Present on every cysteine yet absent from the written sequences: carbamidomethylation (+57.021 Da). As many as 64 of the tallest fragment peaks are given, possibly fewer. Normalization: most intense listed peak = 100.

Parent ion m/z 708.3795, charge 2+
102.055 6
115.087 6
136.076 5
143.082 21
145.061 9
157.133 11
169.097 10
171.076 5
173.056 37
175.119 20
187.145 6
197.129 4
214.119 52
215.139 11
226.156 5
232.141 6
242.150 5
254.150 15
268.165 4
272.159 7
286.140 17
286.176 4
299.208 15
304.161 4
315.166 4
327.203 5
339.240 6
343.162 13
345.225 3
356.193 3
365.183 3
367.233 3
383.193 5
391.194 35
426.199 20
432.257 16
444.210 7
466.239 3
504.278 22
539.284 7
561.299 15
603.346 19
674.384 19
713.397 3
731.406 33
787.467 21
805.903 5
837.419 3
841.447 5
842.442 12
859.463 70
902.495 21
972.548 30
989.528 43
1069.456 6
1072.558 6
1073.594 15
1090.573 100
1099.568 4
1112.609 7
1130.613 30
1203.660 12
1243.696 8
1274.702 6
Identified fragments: 859.46 y7 | 173.06 b1 | 391.19 y3 | 731.41 y6 | 972.55 y8 | 1130.61 y10 | 504.28 y4 | 175.12 y1 | 426.20 b4-18 | 603.35 y5 | 286.14 b2 | 1073.59 y9 | 254.15 internal-LGT-18 | 343.16 b3 | 842.44 y7-17 | 215.14 internal-TI | 145.06 a1 | 1243.70 y11 | 539.28 b5-18 | 272.16 internal-LGT | 444.21 b4 | 102.06 E immonium | 187.15 internal-TI-28 | 841.45 y7-18 | 242.15 internal-IQ | 197.13 internal-TI-18 | 304.16 y2 | 315.17 a3 | 713.40 y6-18 | 356.19 internal-QQV
Peptide call: [+43.0058]-ELGTIQQVISER, 90%
Theoretical neutral mass: 1414.7416 Da
Organism: Mus musculus
Precursor neutral mass: 1414.744 Da
Residues whose order the peaks leave open: none

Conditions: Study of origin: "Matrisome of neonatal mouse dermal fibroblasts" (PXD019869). The sample under study is from Mus musculus. Experimental condition: material: extracellular matrix deposited by neonatal dermal fibroblasts; genotype: wild type; extract: decellularized matrix, urea solubilized, deglycosylated, Lys-C/trypsin digest. Cleavage enzyme: trypsin. Acquisition was done on LTQ Orbitrap Velos.